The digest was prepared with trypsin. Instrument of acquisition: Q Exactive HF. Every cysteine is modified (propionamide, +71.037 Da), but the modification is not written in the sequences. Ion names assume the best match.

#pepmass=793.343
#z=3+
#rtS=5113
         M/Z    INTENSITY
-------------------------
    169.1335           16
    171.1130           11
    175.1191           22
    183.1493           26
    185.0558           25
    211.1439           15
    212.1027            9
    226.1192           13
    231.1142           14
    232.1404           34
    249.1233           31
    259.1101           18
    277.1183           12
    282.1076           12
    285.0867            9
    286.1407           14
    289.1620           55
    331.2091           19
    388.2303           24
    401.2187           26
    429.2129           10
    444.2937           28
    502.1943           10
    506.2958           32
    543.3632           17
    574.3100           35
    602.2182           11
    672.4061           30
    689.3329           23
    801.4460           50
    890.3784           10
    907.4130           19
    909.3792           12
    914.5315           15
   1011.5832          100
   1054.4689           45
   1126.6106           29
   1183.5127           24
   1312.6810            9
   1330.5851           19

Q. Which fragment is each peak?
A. y1 = 175.1191, y2 = 232.1404, y3 = 289.1620, y4 = 388.2303, y5 = 574.3100, y6 = 689.3329, y7 = 907.4130, y8 = 1054.4689, y9 = 1183.5127, y10 = 1330.5851, b2 = 277.1183, y7-NH3 = 890.3784, b2-H2O = 259.1101, b4-H2O = 429.2129, a2 = 249.1233, internal GI = 171.1130, internal PQ = 226.1192, internal GID = 286.1407

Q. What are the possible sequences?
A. {"EFGIDPQNM[Oxidation]FEFW[Dioxidation]DWVGGR": "85%"}

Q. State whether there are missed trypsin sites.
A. None present.

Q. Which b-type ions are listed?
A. b2.

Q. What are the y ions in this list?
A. y1, y2, y3, y4, y5, y6, y7, y8, y9 and y10.

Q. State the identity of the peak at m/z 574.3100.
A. m/z 574.3100 is labelled y5, which refers to the last 5 residues (WVGGR), charge 1+.